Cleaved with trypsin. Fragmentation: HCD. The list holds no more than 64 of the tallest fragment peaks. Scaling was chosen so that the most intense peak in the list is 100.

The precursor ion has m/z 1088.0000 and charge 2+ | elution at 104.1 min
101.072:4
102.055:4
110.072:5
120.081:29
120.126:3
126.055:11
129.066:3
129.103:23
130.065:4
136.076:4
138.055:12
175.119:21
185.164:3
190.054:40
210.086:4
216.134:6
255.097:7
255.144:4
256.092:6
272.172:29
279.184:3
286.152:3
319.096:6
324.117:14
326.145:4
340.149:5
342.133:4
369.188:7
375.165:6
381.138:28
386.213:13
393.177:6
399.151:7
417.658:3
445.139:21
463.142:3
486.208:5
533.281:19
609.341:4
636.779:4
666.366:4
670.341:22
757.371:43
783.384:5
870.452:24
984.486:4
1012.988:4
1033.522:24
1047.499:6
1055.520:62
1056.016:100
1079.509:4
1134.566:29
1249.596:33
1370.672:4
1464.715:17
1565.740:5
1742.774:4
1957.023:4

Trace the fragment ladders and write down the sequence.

The precursor at m/z 1088.0000, charge 2+, has a neutral mass of 2173.985 Da.

We read the y series from the C-terminus, starting from water plus a proton (19.018):
y1 175.119: +156.101 = R
y2 272.172: +97.053 = P
y3 386.213: +114.041 = N
y4 533.281: +147.068 = F
y5 670.341: +137.060 = H
y6 757.371: +87.030 = S
y7 870.452: +113.081 = L/I
y8 1033.522: +163.070 = Y
y9 1134.566: +101.044 = T
y10 1249.596: +115.030 = D
y12 1464.715: +215.119 = a gap consistent with K + S
Spacing between the final y ion and MH+: 710.28 = a gap, not read here

Take a proton (1.007) as the start and read the b series from the N-terminus:
b1 190.054: +189.047 = M(+15.99) with the terminal +42.01
b2 319.096: +129.042 = E
b4 463.142: +144.046 = a gap consistent with G + S

Across the two ladders, b 463.142 to the complement of y 1464.715: 248.14 = a gap, not read here

Putting the steps together: [Acetyl]-M[Oxidation]E<gap 144.046><gap 248.14><gap 215.119>DTYLSHFNPR. This is not a full sequence. Mass does not tell L from I, so L stands for either.

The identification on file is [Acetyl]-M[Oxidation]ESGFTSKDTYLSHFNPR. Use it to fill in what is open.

The gap of 144.046 is SG, calculated 144.053.
The gap of 248.14 is FT, calculated 248.116.
The gap of 215.119 is SK, calculated 215.127.
Peptide mass: 2173.974 Da (calculated).

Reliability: 99%
Peaks accounted for: 757.371 = y6; 190.054 = b1; 1249.596 = y10; 1134.566 = y9; 272.172 = y2; 120.081 = F immonium; 870.452 = y7; 1033.522 = y8; 670.341 = y5; 445.139 = b4-H2O; 175.119 = y1; 533.281 = y4; 1464.715 = y12; 386.213 = y3; 369.188 = y3-NH3; 399.151 = b4-CH4SO; 255.097 = b2-CH4SO; 216.134 = internal-SK; 393.177 = internal-SGFT; 319.096 = b2; 1565.740 = y13; 110.072 = H immonium; 486.208 = internal-SHFN; 783.384 = y13^2+; 136.076 = Y immonium; 255.144 = y2-NH3; 102.055 = E immonium; 463.142 = b4